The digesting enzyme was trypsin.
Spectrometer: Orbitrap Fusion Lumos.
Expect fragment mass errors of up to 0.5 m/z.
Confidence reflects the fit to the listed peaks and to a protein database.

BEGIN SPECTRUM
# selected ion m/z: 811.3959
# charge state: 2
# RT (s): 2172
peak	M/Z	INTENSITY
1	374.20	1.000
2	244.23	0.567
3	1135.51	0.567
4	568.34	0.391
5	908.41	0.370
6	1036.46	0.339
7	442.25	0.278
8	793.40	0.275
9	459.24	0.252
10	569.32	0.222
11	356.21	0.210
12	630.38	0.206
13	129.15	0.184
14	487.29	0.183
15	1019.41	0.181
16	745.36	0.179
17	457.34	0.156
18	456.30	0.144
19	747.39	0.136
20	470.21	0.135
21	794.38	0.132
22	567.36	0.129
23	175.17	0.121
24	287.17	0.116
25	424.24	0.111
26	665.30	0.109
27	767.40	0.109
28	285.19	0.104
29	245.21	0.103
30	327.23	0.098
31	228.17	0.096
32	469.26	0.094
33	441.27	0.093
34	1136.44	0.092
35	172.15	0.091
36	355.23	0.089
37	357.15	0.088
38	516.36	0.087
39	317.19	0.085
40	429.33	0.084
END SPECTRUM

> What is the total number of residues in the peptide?
It contains 15 residues.

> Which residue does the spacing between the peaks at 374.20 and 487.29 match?
The gap equals 113.09 and corresponds to leucine or isoleucine (L/I), which has a residue mass of 113.08.

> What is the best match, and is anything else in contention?
* DSNGIVQYDNSGKPK	confident

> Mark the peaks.
y1-H2O at 129.15; a2 at 175.17; y2 at 244.23; b3 at 317.19; y3-NH3 at 355.23; b4-H2O at 356.21; b4 at 374.20; y4 at 429.33; a5 at 459.24; b5-H2O at 469.26; b5-NH3 at 470.21; b5 at 487.29; y5 at 516.36; y10(2+) or b6-H2O at 568.34; y6 at 630.38; y7 at 745.36; y8 at 908.41; y9-NH3 at 1019.41; y9 at 1036.46; y10 at 1135.51; y10 M+1 at 1136.44

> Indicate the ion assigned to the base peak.
Assignment for m/z 374.20: b4, i.e. the first 4 residues (DSNG), charge 1+.